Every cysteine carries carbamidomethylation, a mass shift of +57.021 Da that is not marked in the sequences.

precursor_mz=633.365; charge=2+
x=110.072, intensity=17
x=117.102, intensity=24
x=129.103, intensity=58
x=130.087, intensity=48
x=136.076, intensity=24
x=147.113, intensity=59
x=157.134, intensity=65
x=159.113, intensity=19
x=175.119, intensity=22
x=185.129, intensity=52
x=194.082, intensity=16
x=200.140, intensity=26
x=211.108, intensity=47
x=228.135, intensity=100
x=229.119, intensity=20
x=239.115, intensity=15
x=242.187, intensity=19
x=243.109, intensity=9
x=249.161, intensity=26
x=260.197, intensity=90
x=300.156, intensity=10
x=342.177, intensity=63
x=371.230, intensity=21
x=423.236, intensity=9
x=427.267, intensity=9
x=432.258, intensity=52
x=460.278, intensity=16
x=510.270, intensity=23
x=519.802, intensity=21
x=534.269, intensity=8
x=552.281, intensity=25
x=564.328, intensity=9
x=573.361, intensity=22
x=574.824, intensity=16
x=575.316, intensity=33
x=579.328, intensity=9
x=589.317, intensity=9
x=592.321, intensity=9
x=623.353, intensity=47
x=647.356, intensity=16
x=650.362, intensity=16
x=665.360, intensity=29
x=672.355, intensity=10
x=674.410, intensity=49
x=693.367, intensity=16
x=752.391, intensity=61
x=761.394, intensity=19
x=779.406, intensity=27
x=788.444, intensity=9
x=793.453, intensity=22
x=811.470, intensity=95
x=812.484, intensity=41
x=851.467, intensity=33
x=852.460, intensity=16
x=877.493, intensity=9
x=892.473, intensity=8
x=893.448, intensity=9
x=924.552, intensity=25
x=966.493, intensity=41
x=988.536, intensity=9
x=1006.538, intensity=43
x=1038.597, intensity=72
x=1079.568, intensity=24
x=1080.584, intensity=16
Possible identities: {"VQNIHTLAELK": 0.99}
Modifications: none
Chemical formula: C56H96N16O17
Calculated mass: 1264.7139 Da
Share of listed intensity explained: 62%
Organism: Homo sapiens
Order not fixed by the main ion series: V1-Q2
Ions assigned:
147.113	y1
260.197	y2
460.278	y4
573.361	y5
674.410	y6
811.470	y7
924.552	y8
1038.597	y9
519.802	y9++
228.135	b2
342.177	b3
592.321	b5
693.367	b6
877.493	b8
1006.538	b9
129.103	y1-H2O
130.087	y1-NH3
242.187	y2-H2O
371.230	y3-H2O
793.453	y7-H2O
574.824	y10-H2O++
575.316	y10-NH3++
211.108	b2-NH3
788.444	b7-H2O
200.140	a2
564.328	a5
157.134	int LA-CO
185.129	int LA
239.115	int HT
243.109	int QN
423.236	int HTLA
110.072	H immonium

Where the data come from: The analysed material came from Homo sapiens. Fragmentation mode: HCD.